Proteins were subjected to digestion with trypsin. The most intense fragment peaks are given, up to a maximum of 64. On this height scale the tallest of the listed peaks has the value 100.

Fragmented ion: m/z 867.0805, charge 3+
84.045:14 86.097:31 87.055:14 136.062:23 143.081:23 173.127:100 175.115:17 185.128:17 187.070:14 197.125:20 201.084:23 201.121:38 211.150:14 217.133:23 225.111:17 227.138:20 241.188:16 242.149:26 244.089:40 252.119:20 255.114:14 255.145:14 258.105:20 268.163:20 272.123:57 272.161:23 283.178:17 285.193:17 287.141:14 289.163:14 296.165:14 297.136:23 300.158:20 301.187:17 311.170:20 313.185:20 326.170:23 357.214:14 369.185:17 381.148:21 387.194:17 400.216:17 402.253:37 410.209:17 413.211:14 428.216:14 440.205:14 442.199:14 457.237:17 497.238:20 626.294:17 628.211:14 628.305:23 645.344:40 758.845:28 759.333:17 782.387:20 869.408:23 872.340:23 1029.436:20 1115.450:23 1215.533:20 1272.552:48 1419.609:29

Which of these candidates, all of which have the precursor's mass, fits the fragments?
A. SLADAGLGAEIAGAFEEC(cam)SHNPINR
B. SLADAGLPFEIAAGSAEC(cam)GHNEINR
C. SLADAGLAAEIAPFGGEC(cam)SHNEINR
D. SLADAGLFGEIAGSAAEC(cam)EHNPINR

The answer is C.

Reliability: 0.99
Assigned peaks: {"173.13": "a2", "272.12": "AAE internal", "1272.55": "y11", "244.09": "NE internal", "645.34": "y5", "201.12": "b2", "402.25": "y3", "86.10": "L/I immonium", "1419.61": "y12", "758.85": "y13^2+", "242.15": "AGL internal", "628.31": "y5-NH3", "272.16": "b3", "869.41": "y7", "143.08": "AA internal", "201.08": "AE internal", "381.15": "HNE internal", "497.24": "b6-H2O", "258.11": "ADA internal", "300.16": "LAD internal", "313.19": "AGLA internal", "782.39": "y6", "1029.44": "y8", "1215.53": "y10", "759.33": "y13^2+ isotope", "175.12": "y1", "185.13": "LA internal", "369.19": "b4-H2O", "387.19": "b4", "84.05": "E-H2O immonium", "87.06": "N immonium", "187.07": "AD internal", "289.16": "y2", "440.21": "b5-H2O"}